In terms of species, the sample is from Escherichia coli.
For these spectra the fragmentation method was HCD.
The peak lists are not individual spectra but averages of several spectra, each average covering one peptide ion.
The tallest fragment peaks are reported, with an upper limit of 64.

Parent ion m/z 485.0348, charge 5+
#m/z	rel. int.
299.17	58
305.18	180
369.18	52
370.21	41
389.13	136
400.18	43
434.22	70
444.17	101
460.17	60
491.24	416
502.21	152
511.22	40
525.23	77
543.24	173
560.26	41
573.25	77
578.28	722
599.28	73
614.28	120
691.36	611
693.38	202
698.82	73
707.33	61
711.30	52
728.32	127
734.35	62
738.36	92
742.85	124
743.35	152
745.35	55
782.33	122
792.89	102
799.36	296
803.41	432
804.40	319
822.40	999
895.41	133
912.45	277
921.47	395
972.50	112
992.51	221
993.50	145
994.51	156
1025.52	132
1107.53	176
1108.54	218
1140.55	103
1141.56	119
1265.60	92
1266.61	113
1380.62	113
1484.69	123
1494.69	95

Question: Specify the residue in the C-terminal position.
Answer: That is lysine (K).

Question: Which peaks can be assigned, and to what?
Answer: 578.28 (y6), 691.36 (y7), 491.24 (y5), 799.36 (b9), 912.45 (b10), 305.18 (y3), 543.24 (b6), 389.13 (int(DGTD)), 895.41 (b10-NH3), 1025.52 (b11), 728.32 (b8), 1484.69 (b16), 782.33 (b9-NH3), 614.28 (b7), 1141.56 (b12 isotope), 1140.55 (b12), 444.17 (b5), 525.23 (b6-H2O), 698.82 (y14++), 434.22 (y4), 299.17 (int(NAI)), 711.30 (b8-NH3), 400.18 (int(DVAN)), 560.26 (y6-H2O), 370.21 (int(ANAI))

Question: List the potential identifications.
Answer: AEAGDVANAILDGTDAVM(ox)LSGESAK (0.99)

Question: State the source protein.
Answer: Pyruvate kinase I (pykF, P0AD61), residues 293 to 317.

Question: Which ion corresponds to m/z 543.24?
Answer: For m/z 543.24, the assignment is b6: the first 6 residues (AEAGDV), charge 1+.

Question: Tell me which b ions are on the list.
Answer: b5, b6, b7, b8, b9, b10, b11, b12 and b16.